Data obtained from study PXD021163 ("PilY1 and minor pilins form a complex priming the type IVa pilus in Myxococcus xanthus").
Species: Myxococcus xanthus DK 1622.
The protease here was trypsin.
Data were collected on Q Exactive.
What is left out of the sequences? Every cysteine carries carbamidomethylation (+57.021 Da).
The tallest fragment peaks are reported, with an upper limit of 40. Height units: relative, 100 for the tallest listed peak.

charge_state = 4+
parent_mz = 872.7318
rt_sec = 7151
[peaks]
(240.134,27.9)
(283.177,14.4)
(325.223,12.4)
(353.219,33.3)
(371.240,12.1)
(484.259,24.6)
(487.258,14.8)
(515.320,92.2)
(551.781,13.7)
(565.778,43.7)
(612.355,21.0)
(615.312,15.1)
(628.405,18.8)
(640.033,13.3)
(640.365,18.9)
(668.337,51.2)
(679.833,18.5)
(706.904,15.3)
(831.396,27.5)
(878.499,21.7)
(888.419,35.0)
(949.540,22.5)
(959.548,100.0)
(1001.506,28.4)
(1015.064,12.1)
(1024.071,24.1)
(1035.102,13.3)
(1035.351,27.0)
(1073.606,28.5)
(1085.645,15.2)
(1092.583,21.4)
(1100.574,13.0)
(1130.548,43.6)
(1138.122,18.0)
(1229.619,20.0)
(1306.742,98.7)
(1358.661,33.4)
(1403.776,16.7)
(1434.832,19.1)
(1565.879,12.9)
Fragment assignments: {"y18^2": 959.55, "y12": 1306.74, "y5": 515.32, "internal PAAL": 353.22, "y20^2": 1073.61, "internal PAA": 240.13, "internal PAALM": 484.26, "y19^2": 1024.07, "y9": 949.54, "y8": 878.50, "y32^3": 1092.58, "internal PAALMK": 612.36, "y13": 1434.83, "y18^3 M+1": 640.37, "y6": 628.41, "y21^2": 1138.12, "internal PGK": 283.18, "y18^3": 640.03, "b12": 1100.57, "y14": 1565.88, "y19-18^2": 1015.06}
Putative IDs:
* LVPGKGDGGVYGLEVEPAALMKPFLASYLPALSK (fairly high, 90%)
Elemental formula: C163H259N37O45S
Calculated monoisotopic mass: 3486.8837 Da
Error: +4.1 ppm
Bonds covered: 13 of 33
Protein match: arsenite-transporting ATPase (MXAN_4041, Q1D553)
Position in protein: 64-97
Taxon: Myxococcus xanthus
Precursor neutral mass: 3486.898 Da
Order not fixed by the main ion series: L1-V2, P3-G12, P17-L20, P23-L25, S27-Y28, P30-K34